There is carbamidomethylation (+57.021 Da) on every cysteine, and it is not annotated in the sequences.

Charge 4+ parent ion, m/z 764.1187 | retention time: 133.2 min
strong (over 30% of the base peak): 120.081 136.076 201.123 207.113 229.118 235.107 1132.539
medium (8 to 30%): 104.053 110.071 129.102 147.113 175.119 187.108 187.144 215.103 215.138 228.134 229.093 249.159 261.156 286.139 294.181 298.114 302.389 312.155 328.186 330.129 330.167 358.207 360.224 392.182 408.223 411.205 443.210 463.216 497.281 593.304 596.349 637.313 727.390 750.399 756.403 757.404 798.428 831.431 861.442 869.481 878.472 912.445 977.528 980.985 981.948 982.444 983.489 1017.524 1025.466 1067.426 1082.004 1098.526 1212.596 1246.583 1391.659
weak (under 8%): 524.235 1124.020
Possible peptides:
- AYLDVDITLSSEAFHNYMNAAMVHVNK: firm
Formula: C135H205N35O42S2 | Error: +1.1 ppm | Bond coverage: 15 of 26 | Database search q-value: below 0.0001 | Organism: Mus musculus | Residues whose order the peaks leave open: A1-Y2, L3-D4, D6-I7, S11-H15, N16-A20
Peak labels:
mz,ion
207.113,a2
136.076,immonium Y
235.107,b2
120.081,immonium F
201.123,int. LS
229.118,int. LD
1132.539,y20++
330.129,int. DVD
1025.466,y18++
497.281,y4
443.210,int. LDVD
1082.004,y19++
261.156,y2
187.108,int. DV-CO
110.071,immonium H
187.144,int. IT-CO
215.103,int. DV
129.102,y1-H2O
463.216,b4
215.138,int. IT
147.113,y1
798.428,y7
982.444,y17++ iso1
104.053,immonium M
330.167,int. DIT
360.224,y3
392.182,int. YLD
727.390,y6
596.349,y5
1391.659,y12
1246.583,y22++
328.186,int. LDV
981.948,y17++
312.155,int. DIT-H2O
1124.020,y20-NH3++
Looks chimeric with: ESDPSDPNKDMVVQLIDDFK, 3+, precursor 764.69. Ions: y2 294.181, y4 524.235, y5 637.313, y6 750.399, y7 878.472, y8 977.528

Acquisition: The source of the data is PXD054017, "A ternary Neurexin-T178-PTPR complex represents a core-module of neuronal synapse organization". Organisms in this study: Mus musculus and Rattus norvegicus. Experimental condition: material: brain membrane fraction; treatment: none (input membranes); method: Q Exactive HF-X, HCD top25. Peptides were produced with trypsin as the protease. Dissociation method: HCD.